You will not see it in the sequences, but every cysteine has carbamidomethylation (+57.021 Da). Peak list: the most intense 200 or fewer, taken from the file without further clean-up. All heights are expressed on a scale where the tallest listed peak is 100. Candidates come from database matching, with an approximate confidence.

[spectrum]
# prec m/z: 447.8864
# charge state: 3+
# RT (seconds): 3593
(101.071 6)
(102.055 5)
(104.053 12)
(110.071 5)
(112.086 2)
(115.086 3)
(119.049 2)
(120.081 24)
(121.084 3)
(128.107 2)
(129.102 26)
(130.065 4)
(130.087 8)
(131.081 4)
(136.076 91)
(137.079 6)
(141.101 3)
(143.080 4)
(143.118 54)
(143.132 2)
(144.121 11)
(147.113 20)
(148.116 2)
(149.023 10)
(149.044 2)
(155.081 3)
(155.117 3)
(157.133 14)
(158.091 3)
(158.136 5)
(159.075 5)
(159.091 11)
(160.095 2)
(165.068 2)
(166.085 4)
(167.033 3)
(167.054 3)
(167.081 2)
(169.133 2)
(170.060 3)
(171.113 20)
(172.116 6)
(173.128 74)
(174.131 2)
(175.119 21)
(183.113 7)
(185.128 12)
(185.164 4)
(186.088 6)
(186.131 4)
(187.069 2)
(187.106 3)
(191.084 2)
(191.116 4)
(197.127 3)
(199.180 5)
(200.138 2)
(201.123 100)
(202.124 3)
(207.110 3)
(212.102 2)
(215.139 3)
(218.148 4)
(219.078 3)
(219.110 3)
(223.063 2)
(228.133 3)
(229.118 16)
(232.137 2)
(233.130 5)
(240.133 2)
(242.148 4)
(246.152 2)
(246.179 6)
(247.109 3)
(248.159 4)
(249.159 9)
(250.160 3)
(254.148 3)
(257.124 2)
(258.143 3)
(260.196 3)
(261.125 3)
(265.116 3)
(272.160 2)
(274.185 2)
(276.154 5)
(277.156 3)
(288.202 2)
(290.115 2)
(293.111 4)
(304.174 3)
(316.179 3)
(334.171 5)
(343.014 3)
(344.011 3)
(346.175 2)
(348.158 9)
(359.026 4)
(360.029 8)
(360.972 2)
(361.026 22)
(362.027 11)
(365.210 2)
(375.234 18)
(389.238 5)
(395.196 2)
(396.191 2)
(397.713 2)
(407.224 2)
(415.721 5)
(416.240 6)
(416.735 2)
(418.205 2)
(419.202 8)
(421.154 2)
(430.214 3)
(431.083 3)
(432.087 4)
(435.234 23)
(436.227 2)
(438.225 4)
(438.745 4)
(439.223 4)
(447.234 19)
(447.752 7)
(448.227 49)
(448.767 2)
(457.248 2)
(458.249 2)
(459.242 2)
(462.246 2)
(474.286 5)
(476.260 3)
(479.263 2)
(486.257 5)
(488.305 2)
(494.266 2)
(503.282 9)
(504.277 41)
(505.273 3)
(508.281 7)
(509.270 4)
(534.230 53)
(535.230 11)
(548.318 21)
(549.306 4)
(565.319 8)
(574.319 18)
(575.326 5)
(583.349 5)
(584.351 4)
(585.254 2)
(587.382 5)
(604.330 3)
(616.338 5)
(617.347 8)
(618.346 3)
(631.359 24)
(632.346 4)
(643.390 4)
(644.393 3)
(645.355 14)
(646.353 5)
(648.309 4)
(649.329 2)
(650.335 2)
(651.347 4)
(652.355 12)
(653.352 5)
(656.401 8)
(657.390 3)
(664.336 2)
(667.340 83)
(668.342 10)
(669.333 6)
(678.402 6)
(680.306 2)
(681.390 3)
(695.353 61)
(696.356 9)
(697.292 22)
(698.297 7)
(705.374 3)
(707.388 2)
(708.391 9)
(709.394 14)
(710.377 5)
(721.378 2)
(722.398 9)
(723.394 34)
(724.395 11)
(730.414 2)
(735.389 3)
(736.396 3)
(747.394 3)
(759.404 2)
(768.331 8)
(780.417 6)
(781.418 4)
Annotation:
- 102.055: immonium E
- 112.086: immonium R-NH3
- 120.081: immonium F
- 121.084: immonium F isotope
- 129.102: y(1)-H2O
- 130.087: y(1)-NH3
- 136.076: immonium Y
- 137.079: immonium Y isotope
- 147.113: y(1)
- 148.116: y(1) isotope
- 257.124: internal AAN
- 258.143: y(2)-H2O
- 276.154: y(2)
- 304.174: b(2)
- 389.238: y(3)
- 419.202: b(3)
- 486.257: y(4)-NH3
- 503.282: y(4)
- 534.230: b(4)
- 535.230: b(4) isotope
- 574.319: y(5)
- 575.326: y(5) isotope
- 645.355: y(6)
- 646.353: y(6) isotope
- 697.292: b(5)
- 698.297: b(5) isotope
- 768.331: b(6)
Suggested sequence: RFDDYAANLEK - very strong
PTMs: none
Molecular formula: C59H88N16O20
Calculated monoisotopic mass: 1340.6361 Da
Mass error: +1.0 ppm
Neutral mass: 1340.637 Da

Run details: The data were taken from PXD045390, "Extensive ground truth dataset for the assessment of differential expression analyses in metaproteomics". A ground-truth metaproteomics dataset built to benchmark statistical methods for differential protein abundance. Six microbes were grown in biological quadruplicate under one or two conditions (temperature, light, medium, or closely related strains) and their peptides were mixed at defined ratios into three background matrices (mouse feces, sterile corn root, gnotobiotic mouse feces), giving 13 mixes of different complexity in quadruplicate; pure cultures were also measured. Protease: trypsin. Tandem mass spectra were obtained on Orbitrap Exploris 480 by means of HCD fragmentation.